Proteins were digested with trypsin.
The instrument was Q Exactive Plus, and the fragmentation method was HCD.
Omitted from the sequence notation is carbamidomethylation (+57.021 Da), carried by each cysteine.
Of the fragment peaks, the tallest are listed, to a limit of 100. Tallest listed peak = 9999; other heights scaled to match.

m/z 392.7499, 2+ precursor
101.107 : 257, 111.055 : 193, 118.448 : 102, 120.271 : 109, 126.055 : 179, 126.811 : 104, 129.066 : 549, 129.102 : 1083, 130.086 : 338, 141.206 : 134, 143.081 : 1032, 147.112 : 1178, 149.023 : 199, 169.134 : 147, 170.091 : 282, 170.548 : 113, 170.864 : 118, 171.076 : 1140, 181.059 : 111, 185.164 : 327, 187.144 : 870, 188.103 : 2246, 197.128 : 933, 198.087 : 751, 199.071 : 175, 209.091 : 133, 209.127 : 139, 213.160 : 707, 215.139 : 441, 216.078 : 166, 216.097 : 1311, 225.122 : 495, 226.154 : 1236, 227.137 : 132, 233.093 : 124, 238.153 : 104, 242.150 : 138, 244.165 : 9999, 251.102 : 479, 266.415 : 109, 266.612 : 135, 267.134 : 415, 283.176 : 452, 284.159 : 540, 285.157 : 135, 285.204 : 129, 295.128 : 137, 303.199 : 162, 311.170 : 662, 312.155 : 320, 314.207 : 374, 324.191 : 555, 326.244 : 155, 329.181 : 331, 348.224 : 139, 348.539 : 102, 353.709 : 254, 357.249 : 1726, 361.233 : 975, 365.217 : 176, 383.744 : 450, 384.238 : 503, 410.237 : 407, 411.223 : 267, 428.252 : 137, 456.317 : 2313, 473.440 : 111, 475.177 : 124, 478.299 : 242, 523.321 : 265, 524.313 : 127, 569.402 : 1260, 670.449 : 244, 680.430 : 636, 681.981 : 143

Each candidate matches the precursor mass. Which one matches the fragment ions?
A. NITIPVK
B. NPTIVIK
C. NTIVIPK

C.

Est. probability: 99%
Peak assignments:
147.112	y1
244.165	y2
357.249	y3
456.317	y4
569.402	y5
285.204	y5 2+
670.449	y6
216.097	b2
329.181	b3
428.252	b4
129.102	y1-H2O
130.086	y1-NH3
226.154	y2-H2O
227.137	y2-NH3
198.087	b2-H2O
199.071	b2-NH3
311.170	b3-H2O
312.155	b3-NH3
410.237	b4-H2O
411.223	b4-NH3
523.321	b5-H2O
188.103	a2
383.744	p-H2O 2+
384.238	p-NH3 2+
185.164	internal IV-CO
187.144	internal TI-CO
197.128	internal TI-H2O
213.160	internal IV
215.139	internal TI
314.207	internal TIV
326.244	internal IVI
101.107	imm K